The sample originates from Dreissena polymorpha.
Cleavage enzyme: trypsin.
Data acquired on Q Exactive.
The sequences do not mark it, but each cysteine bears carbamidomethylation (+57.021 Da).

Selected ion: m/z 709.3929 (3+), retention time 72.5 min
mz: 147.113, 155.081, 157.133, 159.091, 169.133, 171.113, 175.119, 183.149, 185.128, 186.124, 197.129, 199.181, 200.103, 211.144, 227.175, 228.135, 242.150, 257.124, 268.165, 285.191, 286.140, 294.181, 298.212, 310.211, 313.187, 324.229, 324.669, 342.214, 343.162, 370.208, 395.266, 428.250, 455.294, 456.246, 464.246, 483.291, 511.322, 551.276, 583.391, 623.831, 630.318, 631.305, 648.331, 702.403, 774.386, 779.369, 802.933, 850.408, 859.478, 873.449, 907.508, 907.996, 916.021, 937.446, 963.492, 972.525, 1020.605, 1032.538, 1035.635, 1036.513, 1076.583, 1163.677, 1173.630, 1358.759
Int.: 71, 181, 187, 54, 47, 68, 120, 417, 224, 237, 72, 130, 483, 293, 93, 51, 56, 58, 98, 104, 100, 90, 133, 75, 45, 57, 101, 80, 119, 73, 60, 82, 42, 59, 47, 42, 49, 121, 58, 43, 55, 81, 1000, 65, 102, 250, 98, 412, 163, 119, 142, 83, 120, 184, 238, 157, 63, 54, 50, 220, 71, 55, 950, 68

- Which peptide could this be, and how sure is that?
  1. GAALGLDGLGKPIIAMPSTTSR [very high]

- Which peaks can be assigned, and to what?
  internal-AL-CO: 157.13
internal-LG: 171.11
y1: 175.12
internal-PI-CO: 183.15
internal-AL: 185.13
internal-GK: 186.12
internal-II-CO: 199.18
b3: 200.10
internal-PI: 211.14
internal-II: 227.18
internal-GLG: 228.14
internal-ALG: 242.15
a4: 285.19
internal-GLD: 286.14
internal-IIA: 298.21
b4: 313.19
internal-PII: 324.23
y6(2+): 324.67
a5: 342.21
internal-GLDG: 343.16
b5: 370.21
internal-PIIA: 395.27
a6: 455.29
y4: 464.25
b6: 483.29
y5: 551.28
y6-H2O: 630.32
y6-NH3: 631.31
y6: 648.33
y7: 779.37
y8: 850.41
y9: 963.49
y10: 1076.58
b13: 1163.68
y11: 1173.63

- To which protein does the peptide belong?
  Acetyl-CoA hydrolase (DPMN_118907, A0A9D4GI90), residues 379 to 400.

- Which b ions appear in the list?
  b3, b4, b5, b6 and b13.

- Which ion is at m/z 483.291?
  Identity of m/z 483.291: b6 - the first 6 residues (GAALGL), charge 1+.

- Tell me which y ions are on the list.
  y1, y4, y5, y6, y7, y8, y9, y10 and y11.